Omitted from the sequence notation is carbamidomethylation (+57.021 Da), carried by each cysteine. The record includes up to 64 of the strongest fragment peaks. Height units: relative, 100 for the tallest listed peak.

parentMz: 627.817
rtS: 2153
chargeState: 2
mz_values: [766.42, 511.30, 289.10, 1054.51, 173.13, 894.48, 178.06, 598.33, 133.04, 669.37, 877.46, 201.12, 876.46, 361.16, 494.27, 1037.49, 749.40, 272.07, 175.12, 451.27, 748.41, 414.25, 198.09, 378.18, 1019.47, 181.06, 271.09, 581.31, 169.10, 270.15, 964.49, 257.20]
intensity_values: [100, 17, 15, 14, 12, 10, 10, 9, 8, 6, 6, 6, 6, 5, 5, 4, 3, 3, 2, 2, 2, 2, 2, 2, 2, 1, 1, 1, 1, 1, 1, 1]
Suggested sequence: TVCQPASPPAAR
Probability correct: 99%
Other candidates: none found
Calculated mass: 1253.6187 Da
Bond coverage: 8 of 11
Residues the ladder does not order: T1-V2, P9-A11
Ion assignments:
175.12 → y1
414.25 → y4
511.30 → y5
598.33 → y6
669.37 → y7
766.42 → y8
894.48 → y9
1054.51 → y10
201.12 → b2
361.16 → b3
494.27 → y5-NH3
581.31 → y6-NH3
748.41 → y8-H2O
749.40 → y8-NH3
876.46 → y9-H2O
877.46 → y9-NH3
1037.49 → y10-NH3
173.13 → a2
169.10 → internal PA
289.10 → internal CQ
133.04 → immonium C(cam)

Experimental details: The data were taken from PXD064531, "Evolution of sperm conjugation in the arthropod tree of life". Sample conditions: organism: Cuerna striata; material: spermatostyles (pooled from several males); extract: SDS-PAGE gel slice, in-gel tryptic digest; fraction: gel slice 2. Cleaved with trypsin. Instrument of acquisition: Orbitrap Fusion Lumos.